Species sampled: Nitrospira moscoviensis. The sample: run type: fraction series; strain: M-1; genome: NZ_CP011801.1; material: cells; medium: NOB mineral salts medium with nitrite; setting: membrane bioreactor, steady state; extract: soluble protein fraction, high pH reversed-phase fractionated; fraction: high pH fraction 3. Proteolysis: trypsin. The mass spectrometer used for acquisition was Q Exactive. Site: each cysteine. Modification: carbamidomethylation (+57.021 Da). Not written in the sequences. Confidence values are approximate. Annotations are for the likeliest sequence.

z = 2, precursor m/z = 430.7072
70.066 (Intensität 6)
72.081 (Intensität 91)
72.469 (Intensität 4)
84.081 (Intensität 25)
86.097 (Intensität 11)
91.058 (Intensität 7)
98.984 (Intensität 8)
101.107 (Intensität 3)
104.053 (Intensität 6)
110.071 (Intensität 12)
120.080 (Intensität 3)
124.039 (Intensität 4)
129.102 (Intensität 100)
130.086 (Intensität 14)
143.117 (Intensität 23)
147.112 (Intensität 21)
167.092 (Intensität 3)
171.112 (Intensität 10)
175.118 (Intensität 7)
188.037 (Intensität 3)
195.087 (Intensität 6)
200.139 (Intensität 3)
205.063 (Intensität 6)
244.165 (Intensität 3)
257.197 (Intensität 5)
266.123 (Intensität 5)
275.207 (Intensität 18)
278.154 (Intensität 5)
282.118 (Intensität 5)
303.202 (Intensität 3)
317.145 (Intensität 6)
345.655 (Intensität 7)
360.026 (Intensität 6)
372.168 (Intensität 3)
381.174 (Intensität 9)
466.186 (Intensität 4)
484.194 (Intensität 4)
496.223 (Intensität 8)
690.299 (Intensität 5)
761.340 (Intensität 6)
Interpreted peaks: 129.10: y1-H2O, 72.08: Imm-V, 84.08: Imm-K-NH3, 143.12: a2, 147.11: y1, 130.09: y1-NH3, 110.07: Imm-H, 171.11: b2, 381.17: y7++, 496.22: y4, 345.66: y6++, 195.09: int. GH, 104.05: Imm-M, 317.15: y5++, 761.34: y7, 282.12: int. GHS, 278.15: y2, 690.30: y6, 266.12: int. AGH, 167.09: int. GH-CO, 101.11: Imm-K, 200.14: a3, 372.17: y7-H2O++
Hits:
- VAGHSMMK - 0.99
Chemical formula: C35H61N11O10S2
Precursor error: -5.3 ppm
Explained intensity: 78%
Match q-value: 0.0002
From protein: Dihydroxy-acid dehydratase (ilvD, A0A0K2GGT9)
Residues: 396-403
Neutral mass: 859.400 Da
Order not shown by the fragments: S5-M6